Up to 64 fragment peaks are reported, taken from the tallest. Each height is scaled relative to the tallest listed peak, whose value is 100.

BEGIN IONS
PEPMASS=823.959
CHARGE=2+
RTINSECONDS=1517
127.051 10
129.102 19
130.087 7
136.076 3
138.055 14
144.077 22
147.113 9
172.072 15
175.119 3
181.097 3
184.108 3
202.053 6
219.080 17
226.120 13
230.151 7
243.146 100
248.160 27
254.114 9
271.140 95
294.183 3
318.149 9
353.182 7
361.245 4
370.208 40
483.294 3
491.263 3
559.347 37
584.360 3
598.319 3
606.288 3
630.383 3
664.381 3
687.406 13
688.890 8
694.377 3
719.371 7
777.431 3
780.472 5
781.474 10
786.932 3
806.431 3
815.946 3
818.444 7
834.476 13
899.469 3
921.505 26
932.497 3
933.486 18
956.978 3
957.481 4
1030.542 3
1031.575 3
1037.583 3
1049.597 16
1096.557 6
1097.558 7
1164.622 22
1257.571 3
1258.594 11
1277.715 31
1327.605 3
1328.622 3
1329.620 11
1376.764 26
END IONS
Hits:
#1 [Carbamidomethyl]-NVVLDKSFGAPTITK [85%]
#2 something unlisted [15%]
Matched intensity: 73%
Cleavages seen: 13 of 14
Observed mass: 1645.903 Da
Residues whose order the peaks leave open: P11-T12
Peaks accounted for: {"147.113": "y1", "248.160": "y2", "361.245": "y3", "559.347": "y5", "630.383": "y6", "687.406": "y7", "834.476": "y8", "921.505": "y9", "1049.597": "y10", "1164.622": "y11", "1277.715": "y12", "1376.764": "y13", "688.890": "y13^2", "172.072": "b1", "271.140": "b2", "370.208": "b3", "483.294": "b4", "598.319": "b5", "129.102": "y1-H2O", "130.087": "y1-NH3", "230.151": "y2-H2O", "254.114": "b2-NH3", "353.182": "b3-NH3", "144.077": "a1", "243.146": "a2", "226.120": "int GAP"}

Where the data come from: Digestion enzyme: trypsin. Acquisition details: instrument Q Exactive, fragmentation HCD.